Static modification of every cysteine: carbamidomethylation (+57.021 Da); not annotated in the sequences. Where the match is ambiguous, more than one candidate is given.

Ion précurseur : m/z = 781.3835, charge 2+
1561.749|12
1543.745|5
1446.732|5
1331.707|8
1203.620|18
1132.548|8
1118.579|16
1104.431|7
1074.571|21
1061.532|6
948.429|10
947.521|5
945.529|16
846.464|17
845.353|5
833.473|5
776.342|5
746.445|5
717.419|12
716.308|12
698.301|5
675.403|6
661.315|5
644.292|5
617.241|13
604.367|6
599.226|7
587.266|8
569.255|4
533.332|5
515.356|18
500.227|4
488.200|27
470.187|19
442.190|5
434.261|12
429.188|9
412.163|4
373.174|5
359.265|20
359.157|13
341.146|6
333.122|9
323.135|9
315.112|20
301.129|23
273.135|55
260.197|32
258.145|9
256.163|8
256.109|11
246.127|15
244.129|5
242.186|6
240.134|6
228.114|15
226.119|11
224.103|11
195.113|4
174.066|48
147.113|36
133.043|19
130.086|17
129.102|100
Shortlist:
1. N(+0.98)DKEEVESDGVVLK | secure
Molecular formula: C65H108N16O28
Theoretical neutral mass: 1560.7519 Da
Error: +0.4 ppm
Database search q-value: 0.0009
Protein match: Ran-specific GTPase-activating protein (LOC118275133, A0A2H1WVM0)
Organism: Spodoptera frugiperda
Precursor neutral mass: 1560.752 Da
Order not shown by the fragments: S8-D9
Marked peaks: y1 +K at 147.113 | y2 +L at 260.197 | y3 +V at 359.265 | y5 +GV at 515.356 | y7 +SD at 717.419 | y8 +E at 846.464 | y9 +V at 945.529 | y10 +E at 1074.571 | y11 +E at 1203.620 | y12 +K at 1331.707 | y13 +D at 1446.732 | b3 +N(+0.98)DK at 359.157 | b4 +E at 488.200 | b5 +E at 617.241 | b6 +V at 716.308 | b7 +E at 845.353 | b10 +SDG at 1104.431 | y1-H2O at 129.102 | y1-NH3 at 130.086 | y2-H2O at 242.186 | b3-H2O at 341.146 | b4-H2O at 470.187 | b5-H2O at 599.226 | b6-H2O at 698.301 | int. GVV at 256.163 | int. DKE at 373.174

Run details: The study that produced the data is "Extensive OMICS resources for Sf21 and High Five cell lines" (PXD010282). Species listed for the study: Spodoptera frugiperda and Trichoplusia ni. Sample details: strain: Sf21; material: cells; extract: tryptic peptides, high pH reversed-phase prefractionated; method: MaxQuant Andromeda peak list, HCD FTMS. The peptides result from digestion with trypsin. Peaks come from MaxQuant's processed lists, in which most multiply charged fragments are given as 1+.